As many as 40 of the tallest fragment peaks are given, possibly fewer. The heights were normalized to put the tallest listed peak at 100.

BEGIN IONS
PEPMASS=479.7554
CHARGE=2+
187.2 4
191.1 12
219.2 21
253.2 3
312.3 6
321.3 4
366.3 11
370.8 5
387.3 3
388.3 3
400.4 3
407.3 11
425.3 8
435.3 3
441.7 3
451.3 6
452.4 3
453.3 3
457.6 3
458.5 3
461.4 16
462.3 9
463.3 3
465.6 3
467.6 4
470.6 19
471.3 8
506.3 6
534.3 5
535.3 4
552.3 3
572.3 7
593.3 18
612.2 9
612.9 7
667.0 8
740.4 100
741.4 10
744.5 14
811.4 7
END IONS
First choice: FAFSVPYK (prob. 0.99)
Error: +0.3 ppm | Intensity explained: 63% | Backbone bonds with an ion: 5 of 7 | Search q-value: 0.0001
Annotation:
407.3  y3
506.3  y4
593.3  y5
740.4  y6
370.8  y6^2
811.4  y7
219.2  b2
366.3  b3
453.3  b4
552.3  b5
435.3  b4-H2O
534.3  b5-H2O
191.1  a2
470.6  parent-H2O^2
741.4  y6 M+1

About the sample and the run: In terms of species, the sample is from Magallana gigas. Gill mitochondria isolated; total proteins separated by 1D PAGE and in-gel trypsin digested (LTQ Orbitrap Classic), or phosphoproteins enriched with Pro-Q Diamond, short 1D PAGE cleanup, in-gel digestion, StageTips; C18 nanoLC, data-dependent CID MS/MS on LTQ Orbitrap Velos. Conditions of this sample: material: gill mitochondria; extract: phosphoprotein-enriched mitochondrial proteins. The proteins underwent trypsin digestion. Fragment masses are of low resolution, good to about 0.5 m/z.